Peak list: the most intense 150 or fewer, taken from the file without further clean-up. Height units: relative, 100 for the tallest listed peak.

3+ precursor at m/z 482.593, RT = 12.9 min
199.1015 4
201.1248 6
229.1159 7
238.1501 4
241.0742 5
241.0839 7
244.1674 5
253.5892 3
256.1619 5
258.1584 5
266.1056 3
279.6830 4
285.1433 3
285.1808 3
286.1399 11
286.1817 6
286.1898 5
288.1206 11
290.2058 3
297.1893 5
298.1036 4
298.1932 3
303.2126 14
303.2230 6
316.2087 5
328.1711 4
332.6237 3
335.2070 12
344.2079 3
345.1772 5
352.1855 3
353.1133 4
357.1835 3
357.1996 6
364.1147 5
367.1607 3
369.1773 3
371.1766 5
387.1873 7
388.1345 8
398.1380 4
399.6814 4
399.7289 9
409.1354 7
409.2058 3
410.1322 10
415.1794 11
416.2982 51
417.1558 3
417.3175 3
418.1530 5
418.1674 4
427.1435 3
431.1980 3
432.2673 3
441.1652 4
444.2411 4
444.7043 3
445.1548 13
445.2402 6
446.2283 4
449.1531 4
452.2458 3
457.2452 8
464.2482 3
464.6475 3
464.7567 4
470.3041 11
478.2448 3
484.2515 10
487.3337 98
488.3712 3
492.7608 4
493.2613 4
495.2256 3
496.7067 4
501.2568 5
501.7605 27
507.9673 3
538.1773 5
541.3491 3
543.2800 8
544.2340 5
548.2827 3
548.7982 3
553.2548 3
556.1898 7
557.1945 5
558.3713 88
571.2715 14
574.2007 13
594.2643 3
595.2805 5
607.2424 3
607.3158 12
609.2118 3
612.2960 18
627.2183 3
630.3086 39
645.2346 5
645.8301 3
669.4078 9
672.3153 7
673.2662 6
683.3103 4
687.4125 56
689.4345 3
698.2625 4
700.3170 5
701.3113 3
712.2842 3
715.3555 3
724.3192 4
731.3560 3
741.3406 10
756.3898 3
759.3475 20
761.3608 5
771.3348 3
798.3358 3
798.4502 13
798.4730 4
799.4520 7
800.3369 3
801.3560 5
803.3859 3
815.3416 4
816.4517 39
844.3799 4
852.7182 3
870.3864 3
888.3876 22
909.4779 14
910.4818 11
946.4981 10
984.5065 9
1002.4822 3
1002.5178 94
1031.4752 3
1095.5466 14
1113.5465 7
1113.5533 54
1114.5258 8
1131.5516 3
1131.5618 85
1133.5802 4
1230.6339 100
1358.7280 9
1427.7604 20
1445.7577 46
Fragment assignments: {"201.12": "int. VE-CO", "229.12": "int. VE", "244.17": "y(4) 2+", "286.14": "int. VEG", "286.19": "y(2)-NH3", "297.19": "b(3)-H2O", "303.21": "y(2)", "335.21": "y(6)-H2O 2+", "344.21": "y(6) 2+", "371.18": "b(7)-H2O 2+", "388.13": "int. EEE", "399.73": "y(7)-H2O 2+", "415.18": "int. VEGE", "416.30": "y(3)", "444.24": "b(4)", "444.70": "b(8) 2+", "445.15": "int. EGEE", "464.25": "y(8)-H2O 2+", "470.30": "y(4)-NH3", "487.33": "y(4)", "492.76": "y(9)-H2O 2+", "493.26": "y(9)-H2O 2+ isotope", "501.26": "b(5)", "501.76": "y(9) 2+", "541.35": "y(5)-NH3", "558.37": "y(5)", "607.32": "y(11)-NH3 2+", "612.30": "b(6)-H2O", "630.31": "b(6)", "669.41": "y(6)-H2O", "687.41": "y(6)", "731.36": "a(7)", "741.34": "b(7)-H2O", "759.35": "b(7)", "798.45": "y(7)-H2O", "799.45": "y(7)-H2O isotope", "816.45": "y(7)", "870.39": "b(8)-H2O", "888.39": "b(8)", "984.51": "y(9)-H2O", "1002.52": "y(9)", "1113.55": "y(10)-H2O", "1114.53": "y(10)-NH3", "1131.56": "y(10)", "1230.63": "y(11)", "1358.73": "y(12)", "1445.76": "prec"}
Candidate: SKVEGEEEAALKR [99%]
Elemental formula: C60H104N18O23; Theoretical neutral mass: 1444.7522 Da; Matched intensity: 68%; Cleavages seen: 11 of 12; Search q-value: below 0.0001; Protein's organism: Caulobacter vibrioides; Neutral mass: 1444.757 Da; Residues the ladder does not order: K12-R13

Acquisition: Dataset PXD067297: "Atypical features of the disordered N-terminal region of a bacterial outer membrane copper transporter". The specimen is from Caulobacter vibrioides NA1000. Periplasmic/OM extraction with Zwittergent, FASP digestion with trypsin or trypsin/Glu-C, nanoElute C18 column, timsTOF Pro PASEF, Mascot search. Enzymatic digestion was performed using trypsin. Spectra from timsTOF Pro.